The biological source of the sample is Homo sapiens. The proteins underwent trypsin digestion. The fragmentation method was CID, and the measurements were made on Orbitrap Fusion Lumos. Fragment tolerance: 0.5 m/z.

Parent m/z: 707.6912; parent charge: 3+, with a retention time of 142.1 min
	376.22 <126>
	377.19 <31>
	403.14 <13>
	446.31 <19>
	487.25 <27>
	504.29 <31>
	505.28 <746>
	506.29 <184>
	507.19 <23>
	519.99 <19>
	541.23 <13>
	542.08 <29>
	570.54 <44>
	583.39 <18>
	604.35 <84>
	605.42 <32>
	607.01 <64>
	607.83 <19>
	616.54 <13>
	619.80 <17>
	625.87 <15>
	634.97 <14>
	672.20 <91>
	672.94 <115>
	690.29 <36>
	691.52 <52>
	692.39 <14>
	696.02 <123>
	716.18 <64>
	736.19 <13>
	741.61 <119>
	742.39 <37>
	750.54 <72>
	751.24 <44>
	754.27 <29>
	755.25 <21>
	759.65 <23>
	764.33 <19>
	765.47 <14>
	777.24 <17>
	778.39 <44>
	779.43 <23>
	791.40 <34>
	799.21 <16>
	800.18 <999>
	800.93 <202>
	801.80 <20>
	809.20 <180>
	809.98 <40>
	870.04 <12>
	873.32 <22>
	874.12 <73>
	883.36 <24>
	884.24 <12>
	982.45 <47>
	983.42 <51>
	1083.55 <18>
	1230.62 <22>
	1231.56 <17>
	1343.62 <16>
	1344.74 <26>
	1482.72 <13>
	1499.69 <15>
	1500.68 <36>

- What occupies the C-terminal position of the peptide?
  K (lysine).

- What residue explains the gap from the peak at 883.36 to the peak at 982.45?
  The interval measures 99.09 and matches valine (V), residue mass 99.07.

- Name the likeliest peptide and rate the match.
  FSDQEFEVTFLSSVEK(tmt), 99%

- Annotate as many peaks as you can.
  b14-H2O 2+	800.18
y2	505.28
y2 isotope	506.29
b14 2+	809.20
y1	376.22
b11 2+	672.20
y3	604.35
b13-H2O 2+	750.54
y4	691.52
b8	982.45
y5	778.39
y8 2+	570.54
b13-NH3	1500.68
y3 isotope	605.42
y1 isotope	377.19
b6	754.27
y2-H2O	487.25
b7	883.36
y5 isotope	779.43
b15 2+	873.32
b10	1230.62
b10 isotope	1231.56
b11	1343.62
y4 isotope	692.39
b7 isotope	884.24